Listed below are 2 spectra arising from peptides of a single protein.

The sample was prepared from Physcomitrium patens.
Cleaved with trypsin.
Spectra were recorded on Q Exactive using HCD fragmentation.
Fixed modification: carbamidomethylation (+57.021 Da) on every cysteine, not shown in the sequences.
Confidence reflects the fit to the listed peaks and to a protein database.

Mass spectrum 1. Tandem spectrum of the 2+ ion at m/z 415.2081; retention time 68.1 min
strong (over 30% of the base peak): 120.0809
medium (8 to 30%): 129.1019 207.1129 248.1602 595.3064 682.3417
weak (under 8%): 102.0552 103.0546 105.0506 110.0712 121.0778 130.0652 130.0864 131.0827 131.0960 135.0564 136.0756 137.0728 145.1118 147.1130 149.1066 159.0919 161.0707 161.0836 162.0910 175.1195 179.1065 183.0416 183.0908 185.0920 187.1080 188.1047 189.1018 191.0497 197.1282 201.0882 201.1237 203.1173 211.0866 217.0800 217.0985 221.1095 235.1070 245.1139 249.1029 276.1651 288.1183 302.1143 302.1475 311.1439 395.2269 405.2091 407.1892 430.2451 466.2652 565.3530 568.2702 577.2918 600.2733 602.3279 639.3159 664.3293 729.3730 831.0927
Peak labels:
ion	m/z
y1	147.1130
y2	248.1602
y3	395.2269
y4	466.2652
y5	595.3064
y6	682.3417
b2	235.1070
y1-18	129.1019
y1-17	130.0864
y5-18	577.2918
y6-18	664.3293
b2-18	217.0985
a2	207.1129
internal-EA	201.0882
internal-SE	217.0800
internal-SEA	288.1183
immonium E	102.0552
immonium F	120.0809
Suggested sequence: FSEAFTK
Estimated probability: 99%

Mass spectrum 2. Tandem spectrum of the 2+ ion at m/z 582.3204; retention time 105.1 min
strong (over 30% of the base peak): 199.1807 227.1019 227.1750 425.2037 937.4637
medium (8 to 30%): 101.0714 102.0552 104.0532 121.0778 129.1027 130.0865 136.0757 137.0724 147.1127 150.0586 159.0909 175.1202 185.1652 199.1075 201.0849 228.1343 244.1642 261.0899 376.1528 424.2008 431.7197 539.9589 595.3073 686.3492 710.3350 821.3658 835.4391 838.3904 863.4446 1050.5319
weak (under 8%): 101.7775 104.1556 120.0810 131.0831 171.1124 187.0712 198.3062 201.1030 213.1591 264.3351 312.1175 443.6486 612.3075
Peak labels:
ion	m/z
y1	147.1127
y3	425.2037
y5	595.3073
y6	710.3350
y7	838.3904
y8	937.4637
b2	227.1750
y1-18	129.1027
y1-17	130.0865
y7-17	821.3658
a2	199.1807
internal-GI	171.1124
internal-LV-28	185.1652
internal-LV	213.1591
internal-VQ	228.1343
immonium Q	101.0714
immonium Y	136.0757
Suggested sequence: ILVQDGIYDK
Estimated probability: 99%

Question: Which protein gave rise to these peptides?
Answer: Succinate-semialdehyde dehydrogenase (LOC112283934, A9TPC4).

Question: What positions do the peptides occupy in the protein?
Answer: ILVQDGIYDK (304-313), FSEAFTK (314-320).

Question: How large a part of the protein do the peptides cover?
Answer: 17 out of 498 residues (3%).